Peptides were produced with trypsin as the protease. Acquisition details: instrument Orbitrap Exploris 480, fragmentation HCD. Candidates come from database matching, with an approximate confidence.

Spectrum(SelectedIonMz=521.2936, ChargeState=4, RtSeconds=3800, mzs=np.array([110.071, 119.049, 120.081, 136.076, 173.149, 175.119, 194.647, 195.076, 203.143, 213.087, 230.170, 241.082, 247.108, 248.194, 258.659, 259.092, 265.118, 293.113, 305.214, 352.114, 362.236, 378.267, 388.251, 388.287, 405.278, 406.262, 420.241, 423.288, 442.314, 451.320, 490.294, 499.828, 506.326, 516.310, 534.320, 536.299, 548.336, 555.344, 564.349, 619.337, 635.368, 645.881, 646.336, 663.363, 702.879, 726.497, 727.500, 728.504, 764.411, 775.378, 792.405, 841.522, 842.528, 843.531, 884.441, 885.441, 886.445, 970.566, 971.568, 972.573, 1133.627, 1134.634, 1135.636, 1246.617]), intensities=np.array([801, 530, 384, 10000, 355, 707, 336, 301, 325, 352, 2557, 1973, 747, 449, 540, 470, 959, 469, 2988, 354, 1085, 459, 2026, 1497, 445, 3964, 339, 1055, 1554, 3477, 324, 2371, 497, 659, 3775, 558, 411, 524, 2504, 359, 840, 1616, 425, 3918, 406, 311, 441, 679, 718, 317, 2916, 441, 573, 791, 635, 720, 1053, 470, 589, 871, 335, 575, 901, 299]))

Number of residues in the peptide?
9 residues in total.

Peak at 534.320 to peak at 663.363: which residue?
The peaks are 129.043 apart, matching glutamate (E) with residue mass 129.043.

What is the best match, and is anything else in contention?
  [TMTpro]-TQEEYEDK[TMTpro]K[TMTpro] - confident, 99%

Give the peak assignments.
m/z 136.076: Y immonium
m/z 241.082: int EE-H2O
m/z 259.092: int EE
m/z 265.118: int EY-CO
m/z 293.113: int EY
m/z 305.214: intact tag
m/z 378.267: a1
m/z 406.262: b1
m/z 442.314: y2++
m/z 451.320: y1
m/z 499.828: y3++
m/z 506.326: a2
m/z 516.310: b2-H2O
m/z 534.320: b2
m/z 548.336: int DK[TMTpro]
m/z 555.344: y4-H2O++
m/z 564.349: y4++
m/z 635.368: a3
m/z 645.881: y5++
m/z 646.336: b3-NH3
m/z 663.363: b3
m/z 764.411: a4
m/z 775.378: b4-NH3
m/z 792.405: b4

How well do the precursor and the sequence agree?
Theoretical m/z = 521.2938, thus error = -0.5 ppm.